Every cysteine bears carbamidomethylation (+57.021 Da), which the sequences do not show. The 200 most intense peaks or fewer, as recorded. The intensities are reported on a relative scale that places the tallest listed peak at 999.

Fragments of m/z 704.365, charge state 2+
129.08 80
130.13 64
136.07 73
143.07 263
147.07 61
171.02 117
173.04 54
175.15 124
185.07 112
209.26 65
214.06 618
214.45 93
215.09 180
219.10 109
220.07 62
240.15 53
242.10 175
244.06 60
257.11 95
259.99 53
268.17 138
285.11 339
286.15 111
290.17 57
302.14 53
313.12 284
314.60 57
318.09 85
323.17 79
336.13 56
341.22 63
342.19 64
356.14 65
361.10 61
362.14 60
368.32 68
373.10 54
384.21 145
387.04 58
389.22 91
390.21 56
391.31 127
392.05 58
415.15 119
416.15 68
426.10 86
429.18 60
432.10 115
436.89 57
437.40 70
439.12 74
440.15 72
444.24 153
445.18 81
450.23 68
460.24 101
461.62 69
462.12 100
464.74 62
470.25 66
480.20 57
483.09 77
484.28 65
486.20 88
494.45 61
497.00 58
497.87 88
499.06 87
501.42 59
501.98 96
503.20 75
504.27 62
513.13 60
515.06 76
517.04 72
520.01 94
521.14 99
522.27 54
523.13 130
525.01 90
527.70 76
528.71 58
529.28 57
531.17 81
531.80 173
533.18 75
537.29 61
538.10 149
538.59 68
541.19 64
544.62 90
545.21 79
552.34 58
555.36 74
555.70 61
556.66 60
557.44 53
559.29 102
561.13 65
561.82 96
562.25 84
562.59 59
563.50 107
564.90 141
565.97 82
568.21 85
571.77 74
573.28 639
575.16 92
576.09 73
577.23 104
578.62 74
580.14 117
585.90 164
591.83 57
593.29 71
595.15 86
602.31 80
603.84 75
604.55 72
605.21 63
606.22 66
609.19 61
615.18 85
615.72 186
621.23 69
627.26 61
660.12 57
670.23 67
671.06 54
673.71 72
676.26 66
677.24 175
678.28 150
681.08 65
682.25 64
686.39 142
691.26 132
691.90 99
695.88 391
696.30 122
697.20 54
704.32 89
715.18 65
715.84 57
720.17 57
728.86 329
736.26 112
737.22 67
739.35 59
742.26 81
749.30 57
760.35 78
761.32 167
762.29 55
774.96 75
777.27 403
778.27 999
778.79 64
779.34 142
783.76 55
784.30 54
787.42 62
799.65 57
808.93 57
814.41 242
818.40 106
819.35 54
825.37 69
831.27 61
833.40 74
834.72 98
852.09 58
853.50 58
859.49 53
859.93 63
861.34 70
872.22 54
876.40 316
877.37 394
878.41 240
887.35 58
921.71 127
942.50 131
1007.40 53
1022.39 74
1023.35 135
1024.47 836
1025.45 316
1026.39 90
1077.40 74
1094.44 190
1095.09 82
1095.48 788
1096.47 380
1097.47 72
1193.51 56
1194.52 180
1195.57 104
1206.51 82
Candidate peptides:
1. AAAVAFVTNTASQ(+0.98)R (confidence 0.75)
2. AAAVAFVTN(+0.98)TASQR (confidence 0.15)
Localization is not certain.
Organism: Trichodesmium erythraeum; Precursor neutral mass: 1406.715 Da
Interpreted peaks for the leading candidate: y7 (778.27), y9 (1024.47), y10 (1095.48), b3 (214.06), y8 (877.37), y10 M+1 (1096.47), a4 (285.11), y9 M+1 (1025.45), b4 (313.12), b2 (143.07), y8 M+1 (878.41), y11 (1194.52), y6 (677.24), y7-NH3 (761.32), b5 (384.21), y1 (175.15), y11 M+1 (1195.57), y4 (462.12), b6 (531.17), y5-H2O (545.21), y7-H2O (760.35), a5 (356.14), y7-NH3 M+1 (762.29), y3-H2O (373.10), y9-NH3 (1007.40)

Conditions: organism=Trichodesmium erythraeum IMS101. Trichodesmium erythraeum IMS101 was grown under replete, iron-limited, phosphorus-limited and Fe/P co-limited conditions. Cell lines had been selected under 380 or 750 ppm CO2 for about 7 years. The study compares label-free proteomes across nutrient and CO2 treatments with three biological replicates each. Experimental condition: strain: IMS101. The enzyme used for digestion was trypsin. Mass spectrometer: Orbitrap Fusion. Expect fragment mass errors of up to 0.5 m/z.